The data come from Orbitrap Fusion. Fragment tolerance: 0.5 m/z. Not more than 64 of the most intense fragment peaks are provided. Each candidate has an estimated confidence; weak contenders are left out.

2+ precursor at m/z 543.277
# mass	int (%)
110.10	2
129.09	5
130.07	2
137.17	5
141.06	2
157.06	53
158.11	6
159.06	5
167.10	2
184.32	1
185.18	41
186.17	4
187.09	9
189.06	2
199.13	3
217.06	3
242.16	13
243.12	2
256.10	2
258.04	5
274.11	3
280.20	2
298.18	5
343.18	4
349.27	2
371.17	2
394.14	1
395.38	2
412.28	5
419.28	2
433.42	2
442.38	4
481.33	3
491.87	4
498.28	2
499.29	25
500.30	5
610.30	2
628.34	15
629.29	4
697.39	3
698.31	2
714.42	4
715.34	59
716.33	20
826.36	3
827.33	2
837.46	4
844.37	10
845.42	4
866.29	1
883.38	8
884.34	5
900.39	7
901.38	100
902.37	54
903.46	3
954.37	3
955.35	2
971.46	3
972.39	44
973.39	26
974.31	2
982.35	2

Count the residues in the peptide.
A total of 10 residues.

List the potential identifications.
LAGESESNLR(+10.01) (confident, 99%)

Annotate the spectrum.
157.06 is a2, 185.18 is y1 or b2, 242.16 is b3, 280.20 is y2-H2O, 298.18 is y2, 343.18 is a4, 371.17 is b4, 412.28 is y3, 481.33 is y4-H2O, 499.29 is y4, 500.30 is y4 isotope, 610.30 is y5-H2O, 628.34 is y5, 629.29 is y5 isotope, 697.39 is y6-H2O, 715.34 is y6, 716.33 is y6 isotope, 826.36 is y7-H2O, 844.37 is y7, 845.42 is y7 isotope, 883.38 is b9-H2O or y8-H2O, 901.38 is y8, 902.37 is y8 isotope, 954.37 is y9-H2O, 972.39 is y9, 973.39 is y9 isotope